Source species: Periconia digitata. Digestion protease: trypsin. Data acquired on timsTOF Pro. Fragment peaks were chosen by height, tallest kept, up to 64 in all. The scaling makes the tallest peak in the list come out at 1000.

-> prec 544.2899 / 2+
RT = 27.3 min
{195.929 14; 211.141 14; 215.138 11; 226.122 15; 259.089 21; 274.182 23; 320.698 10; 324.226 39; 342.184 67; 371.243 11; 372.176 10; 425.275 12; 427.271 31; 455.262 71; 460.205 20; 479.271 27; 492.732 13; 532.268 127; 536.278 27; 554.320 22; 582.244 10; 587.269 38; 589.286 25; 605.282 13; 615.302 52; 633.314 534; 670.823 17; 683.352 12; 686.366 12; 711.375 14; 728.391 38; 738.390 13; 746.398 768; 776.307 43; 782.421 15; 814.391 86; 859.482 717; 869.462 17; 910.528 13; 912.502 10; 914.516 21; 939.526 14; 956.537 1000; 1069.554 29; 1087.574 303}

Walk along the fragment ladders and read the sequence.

Precursor m/z = 544.2899, charge = 2+, neutral mass = 1086.565 Da.

From the C-terminus, the y series, with water plus one proton (19.018) as its origin:
y2 274.182: +255.164 = maybe R + V; order not shown
y4 532.268: +258.086 = possibly E + E
y5 633.314: +101.046 = T
y6 746.398: +113.084 = L/I
y7 859.482: +113.084 = L/I
y8 956.537: +97.055 = P
The gap from the last y ion to the whole peptide (MH+) is 131.04, which corresponds to M

Start at 1.007 (a proton) and follow the b series from the N-terminus:
b? 342.184: +341.177 = an open gap
b? 455.262: +113.078 = L/I
b? 814.391: +359.129 = an open gap
Delta mass, final b ion to full peptide (MH+ minus water): 255.17 = maybe R + V; order not shown

These singly charged ions give only part of the sequence: MPLLT[258.086 Da][255.164 Da]. L = Leu or Ile.

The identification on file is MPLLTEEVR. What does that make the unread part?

The gap of 258.086 is EE, calculated 258.085.
The gap of 255.164 is VR, calculated 255.170.
Its calculated mass is 1086.574 Da, and the precursor gives 1086.565.

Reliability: 0.99
Labelled peaks: 956.537 [y8] | 746.398 [y6] | 859.482 [y7] | 633.314 [y5] | 1087.574 [p] | 532.268 [y4] | 814.391 [b7] | 455.262 [b4] | 342.184 [b3] | 615.302 [y5-H2O] | 324.226 [internal-PLL] | 728.391 [y6-H2O] | 427.271 [a4] | 274.182 [y2] | 259.089 [internal-EE] | 211.141 [internal-PL] | 939.526 [y8-NH3] | 683.352 [internal-PLLTEE] | 425.275 [internal-PLLT] | 215.138 [internal-LT]